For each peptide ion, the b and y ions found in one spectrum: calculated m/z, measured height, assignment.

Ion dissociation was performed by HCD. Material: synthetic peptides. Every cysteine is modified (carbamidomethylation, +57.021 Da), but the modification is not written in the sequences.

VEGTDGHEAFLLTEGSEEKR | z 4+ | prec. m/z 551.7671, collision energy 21
```text
(229.118,22) [b2]
(468.225,2) [y8^2]
(524.767,2) [y9^2]
(568.285,5) [y15^3]
(606.627,2) [y16^3]
(640.310,3) [y17^3]
(659.317,100) [y18^3]
(690.362,2) [y12^2]
(702.331,30) [y19^3]
```

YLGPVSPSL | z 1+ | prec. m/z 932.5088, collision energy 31
```text
(219.134,15) [y2]
(277.155,8) [b2]
(316.187,100) [y3]
(334.176,13) [b3]
(403.219,68) [y4]
(431.229,3) [b4]
(530.297,10) [b5]
(599.340,35) [y6]
(617.329,13) [b6]
(656.361,35) [y7]
(714.382,2) [b7]
(801.414,2) [b8]
```

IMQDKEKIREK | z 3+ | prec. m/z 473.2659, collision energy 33
```text
(147.113,9) [y1]
(432.257,7) [y3]
(465.790,11) [y7^2]
(523.304,9) [y8^2]
(545.341,12) [y4]
(587.333,29) [y9^2]
(652.853,100) [y10^2]
(673.436,14) [y5]
(802.478,16) [y6]
(930.573,12) [y7]
(1045.600,14) [y8]
```

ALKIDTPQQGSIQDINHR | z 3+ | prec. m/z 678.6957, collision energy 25
```text
(175.119,10) [y1]
(185.128,10) [b2]
(313.223,10) [b3]
(426.221,10) [y3]
(426.307,30) [b4]
(539.305,10) [y4]
(541.334,20) [b5]
(642.382,20) [b6]
(654.332,20) [y5]
(696.853,60) [y12^2]
(747.376,40) [y13^2]
(782.390,40) [y6]
(804.890,80) [y14^2]
(861.432,100) [y15^2]
(925.479,40) [y16^2]
(1039.528,20) [y9]
```

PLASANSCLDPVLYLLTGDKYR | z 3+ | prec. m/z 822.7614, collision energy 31
```text
(175.119,17) [y1]
(211.144,60) [b2]
(282.181,35) [b3]
(338.182,7) [y2]
(369.213,15) [b4]
(370.190,10) [y6^2]
(426.732,10) [y7^2]
(440.250,9) [b5]
(466.277,39) [y3]
(483.274,11) [y8^2]
(554.293,15) [b6]
(581.304,7) [y4]
(621.348,9) [y10^2]
(638.326,49) [y5]
(641.325,8) [b7]
(719.409,36) [y12^2]
(739.373,96) [y6]
(776.922,11) [y13^2]
(801.356,10) [b8]
(833.464,8) [y14^2]
(852.457,100) [y7]
(913.479,8) [y15^2]
(914.440,13) [b9]
(956.995,13) [y16^2]
(965.541,69) [y8]
(1014.017,11) [y17^2]
(1029.467,76) [b10]
(1049.536,9) [y18^2]
(1093.052,10) [y19^2]
(1128.605,95) [y9]
(1185.112,3) [y21^2]
(1225.588,33) [b12]
(1241.689,49) [y10]
(1338.672,13) [b13]
(1437.810,52) [y12]
(1501.736,3) [b14]
(1552.837,16) [y13]
```